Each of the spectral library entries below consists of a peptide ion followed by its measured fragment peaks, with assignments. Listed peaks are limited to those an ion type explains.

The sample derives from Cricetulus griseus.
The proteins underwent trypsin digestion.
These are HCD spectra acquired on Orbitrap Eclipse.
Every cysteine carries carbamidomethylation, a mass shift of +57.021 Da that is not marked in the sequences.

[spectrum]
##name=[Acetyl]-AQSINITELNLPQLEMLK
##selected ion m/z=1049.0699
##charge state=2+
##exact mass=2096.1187
m/z (Th)	RA	Ion
226.118	4	PQ internal
228.134	6	IN internal
242.113	34	b2+
260.197	7	y2+
301.150	4	a3+
311.134	100	b3-H2O+
315.167	8	SIN internal
329.144	42	b3+
391.237	13	y3+
414.236	7	a4+
424.218	75	b4-H2O+
442.229	35	b4+
468.243	9	PQLE internal
520.280	10	y4+
556.270	17	b5+
599.285	4	PQLEM internal
633.363	9	y5+
669.354	56	b6+
712.368	8	PQLEML internal
752.394	7	b7-H2O+
770.403	6	b7+
858.473	100	y7+
881.437	5	b8-H2O+
971.556	19	y8+
1085.602	32	y9+
1198.686	29	y10+
1239.653	13	b11+
1327.724	18	y11+
1428.774	59	y12+
1541.864	14	y13+
1638.888	9	y14-NH3+
1655.914	33	y14+
ID confidence: 0.90

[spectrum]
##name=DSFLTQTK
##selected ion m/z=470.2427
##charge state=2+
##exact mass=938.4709
m/z (Th)	RA	Ion
101.071	14	Q immonium
120.080	100	F immonium
129.102	99	y1-H2O+
130.086	25	y1-NH3+
147.112	48	y1+
175.071	27	a2+
248.162	14	y2+
332.122	13	b3-H2O+
477.265	32	y4+
590.350	32	y5+
737.415	16	y6+
ID confidence: 0.99

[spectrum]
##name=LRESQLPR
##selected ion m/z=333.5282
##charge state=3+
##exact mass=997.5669
m/z (Th)	RA	Ion
136.589	12	y2++
175.119	45	y1+
253.166	12	b2-NH3+
255.146	9	y2-NH3+
272.171	100	y2+
385.257	22	y3+
399.233	8	b3+
434.736	20	y7-NH3++
443.254	9	y7++
486.271	13	b4+
614.323	37	b5+
ID confidence: 0.99

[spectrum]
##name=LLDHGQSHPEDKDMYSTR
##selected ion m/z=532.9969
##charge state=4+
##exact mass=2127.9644
m/z (Th)	RA	Ion
175.119	51	y1+
199.180	77	a2+
363.198	57	y3+
414.520	45	y10+++
447.697	31	y15++++
526.261	61	y4+
596.599	45	y15+++
621.274	100	y10++
634.937	84	y16+++
657.301	43	y5+
672.634	29	y17+++
772.329	29	y6+
825.858	45	y14++
ID confidence: 0.99

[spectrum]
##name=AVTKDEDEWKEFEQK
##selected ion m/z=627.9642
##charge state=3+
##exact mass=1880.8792
m/z (Th)	RA	Ion
159.092	41	W immonium
171.112	44	b2+
230.149	24	TK internal
257.161	20	y2-H2O+
258.143	26	b5++
275.171	25	y2+
404.711	12	y6++
497.753	21	y7++
551.280	21	y4+
562.276	15	y8++
571.264	45	y13+++
604.285	16	y14+++
621.961	14	p-H2O+++
622.292	18	p-NH3+++
662.311	13	y5-H2O+
680.322	45	y5+
741.822	43	y11++
759.347	17	b7+
805.864	27	y12++
808.420	35	y6+
847.386	13	y13-H2O++
856.393	100	y13++
888.391	25	b8+
1074.456	14	b9+
ID confidence: 0.99